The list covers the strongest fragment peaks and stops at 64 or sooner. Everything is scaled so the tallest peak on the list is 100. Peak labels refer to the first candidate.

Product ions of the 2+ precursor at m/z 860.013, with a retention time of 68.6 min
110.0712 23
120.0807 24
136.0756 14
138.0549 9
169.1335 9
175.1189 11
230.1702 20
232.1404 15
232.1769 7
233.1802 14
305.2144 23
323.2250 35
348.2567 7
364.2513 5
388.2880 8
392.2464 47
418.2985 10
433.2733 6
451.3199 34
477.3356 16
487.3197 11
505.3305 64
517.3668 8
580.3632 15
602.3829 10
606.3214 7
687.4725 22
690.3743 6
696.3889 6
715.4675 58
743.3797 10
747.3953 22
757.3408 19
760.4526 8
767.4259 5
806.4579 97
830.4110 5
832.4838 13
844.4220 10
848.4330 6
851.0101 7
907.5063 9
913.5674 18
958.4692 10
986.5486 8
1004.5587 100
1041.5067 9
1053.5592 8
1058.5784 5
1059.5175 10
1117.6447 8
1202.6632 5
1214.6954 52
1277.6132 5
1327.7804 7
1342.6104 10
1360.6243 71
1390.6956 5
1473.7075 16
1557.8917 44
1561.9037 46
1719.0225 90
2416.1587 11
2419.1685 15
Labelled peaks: [(451.3199, "y(1) +K(tmtpro)"), (580.3632, "y(2) +E"), (806.4579, "y(4) +PE"), (907.5063, "y(5) +T"), (1004.5587, "y(6) +P"), (1117.6447, "y(7) +L"), (1214.6954, "y(8) +P"), (1327.7804, "y(9) +L"), (392.2464, "b(1) +(tmtpro)-S"), (505.3305, "b(2) +L"), (602.3829, "b(3) +P"), (715.4675, "b(4) +L"), (913.5674, "b(6) +PT"), (986.5486, "y(6)-H2O"), (487.3197, "b(2)-H2O"), (364.2513, "a(1)"), (477.3356, "a(2)"), (687.4725, "a(4)"), (851.0101, "p-H2O²⁺"), (1719.0225, "p"), (305.2144, "cleaved tag")]
Putative IDs:
- (tmtpro)-SLPLPTPEEK(tmtpro)	near certain
Modified residues: a TMTpro tag on the N-terminus and a TMTpro tag on K10 | Calculated monoisotopic mass: 1718.0111 Da | Matched intensity: 54% | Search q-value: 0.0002 | Measured neutral mass: 1718.011 Da

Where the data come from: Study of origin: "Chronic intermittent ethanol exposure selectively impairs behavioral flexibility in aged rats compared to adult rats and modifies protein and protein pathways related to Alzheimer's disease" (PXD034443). The sample under study is from Rattus norvegicus. Sample details: material: hippocampus; time: aged (70 weeks old at start); tmt mix: ethanol gavage and water gavage rats; fraction: 17. The peptides result from digestion with trypsin. The instrument used was Q Exactive HF.